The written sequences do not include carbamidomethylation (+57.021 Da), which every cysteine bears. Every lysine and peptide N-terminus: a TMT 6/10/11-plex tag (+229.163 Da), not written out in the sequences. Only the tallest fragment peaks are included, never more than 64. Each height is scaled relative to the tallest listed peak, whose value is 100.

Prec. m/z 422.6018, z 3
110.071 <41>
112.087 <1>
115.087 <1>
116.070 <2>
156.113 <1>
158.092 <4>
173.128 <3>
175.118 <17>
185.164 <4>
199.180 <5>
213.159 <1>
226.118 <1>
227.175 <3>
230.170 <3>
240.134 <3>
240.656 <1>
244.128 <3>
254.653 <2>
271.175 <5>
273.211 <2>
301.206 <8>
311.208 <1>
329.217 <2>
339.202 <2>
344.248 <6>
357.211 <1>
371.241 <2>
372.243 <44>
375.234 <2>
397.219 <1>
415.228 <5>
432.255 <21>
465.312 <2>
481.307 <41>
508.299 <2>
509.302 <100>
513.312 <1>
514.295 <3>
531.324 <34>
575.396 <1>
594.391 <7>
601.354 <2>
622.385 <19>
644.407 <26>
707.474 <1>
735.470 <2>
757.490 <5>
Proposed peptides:
* AAHLLVGSIR, high, 99%
Modifications: only the fixed ones
Elemental formula: C54[13C]4H101N16[15N]O14
Calculated monoisotopic mass: 1264.7818 Da
Mass error: +1.4 ppm
Bond coverage: 8 of 9
From protein: Pyruvate carboxylase (NEMVEDRAFT_v1g159334, A7RIZ0)
Position in protein: 709-718
Protein's organism: Nematostella vectensis
Precursor neutral mass: 1264.784 Da
Ion assignments:
- b3+, 509.302
- b2+, 372.243
- imm H, 110.071
- a3+, 481.307
- y5+, 531.324
- y6+, 644.407
- y4+, 432.255
- b4+, 622.385
- y1+, 175.118
- b1+, 301.206
- a4+, 594.391
- a2+, 344.248
- y2-NH3+, 271.175
- y7+, 757.490
- internal LL-CO, 199.180
- y4-NH3+, 415.228
- y1-NH3+, 158.092
- internal LV-CO, 185.164
- cleaved tag, 230.170
- internal VGS, 244.128
- internal LL, 227.175
- y5-NH3+, 514.295
- b5+, 735.470
- a1+, 273.211
- y3+, 375.234
- internal LV, 213.159
- a5+, 707.474
- internal LVGS, 357.211
- imm R-NH3, 112.087
- internal VGS-H2O, 226.118
- y5-H2O+, 513.312

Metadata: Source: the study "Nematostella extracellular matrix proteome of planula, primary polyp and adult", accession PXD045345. The sample material stems from Nematostella vectensis. Experimental condition: material: decellularized mesoglea (extracellular matrix). The protease used was trypsin. The instrument used was Q Exactive.